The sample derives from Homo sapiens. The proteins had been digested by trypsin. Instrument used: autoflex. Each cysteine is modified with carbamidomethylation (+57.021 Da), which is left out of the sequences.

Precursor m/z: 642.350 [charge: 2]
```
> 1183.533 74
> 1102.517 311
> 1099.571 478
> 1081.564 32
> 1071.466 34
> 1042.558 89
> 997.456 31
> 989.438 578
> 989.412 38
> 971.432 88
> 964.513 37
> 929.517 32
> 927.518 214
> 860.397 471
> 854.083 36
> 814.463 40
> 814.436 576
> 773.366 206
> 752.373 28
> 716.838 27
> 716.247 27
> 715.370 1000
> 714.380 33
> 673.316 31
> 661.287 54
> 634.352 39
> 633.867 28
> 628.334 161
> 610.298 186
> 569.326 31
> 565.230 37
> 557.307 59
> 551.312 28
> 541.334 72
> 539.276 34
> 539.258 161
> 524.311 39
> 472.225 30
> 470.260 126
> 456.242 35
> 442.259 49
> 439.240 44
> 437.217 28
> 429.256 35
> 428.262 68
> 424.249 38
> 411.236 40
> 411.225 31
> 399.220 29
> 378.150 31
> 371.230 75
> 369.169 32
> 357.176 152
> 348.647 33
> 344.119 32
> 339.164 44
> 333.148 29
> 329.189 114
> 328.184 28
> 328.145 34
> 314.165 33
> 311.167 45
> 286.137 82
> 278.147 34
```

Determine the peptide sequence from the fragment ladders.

From precursor m/z 642.350 and charge 2+, the neutral mass comes to 1282.685 Da.

Here is the y series, read from the C-terminus and starting from water plus a proton (19.018):
y(n) 329.189: +310.171 = residues left unassigned
y(n) 428.262: +99.073 = V
y(n) 557.307: +129.045 = E
y(n) 628.334: +71.027 = A
y(n) 715.370: +87.036 = S
y(n) 814.436: +99.066 = V
y(n) 927.518: +113.082 = L/I
y(n) 1042.558: +115.040 = D
y(n) 1099.571: +57.013 = G
Whole peptide (MH+) minus the last y ion: 184.12 = maybe A + L/I; order not shown

b series (read from the N-terminus; start 1.007, a proton):
b(n) 357.176: +356.169 = residues left unassigned
b(n) 470.260: +113.084 = L/I
b(n) 569.326: +99.066 = V

That gives {184.12}GDLVSAEV{310.171}; these steps do not settle the rest. Mass does not tell L from I, so L stands for either.

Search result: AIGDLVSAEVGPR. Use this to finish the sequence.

- AI: calculated 184.121, observed 184.12
- GPR: calculated 310.175, observed 310.171
The peptide's calculated mass is 1282.688 Da.

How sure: 99%
Annotation: y_3 = 329.189, y_4 = 428.262, y_5 = 557.307, y_6 = 628.334, y_7 = 715.370, y_8 = 814.436, y_9 = 927.518, y_10 = 1042.558, y_11 = 1099.571, b_4 = 357.176, b_5 = 470.260, b_6 = 569.326, y_4-NH3 = 411.236, y_11-H2O = 1081.564, b_4-H2O = 339.164, b_6-H2O = 551.312, a_6 = 541.334, internal-IGD = 286.137, internal-DLV = 328.184, internal-LVSA = 371.230, internal-IGDL = 399.220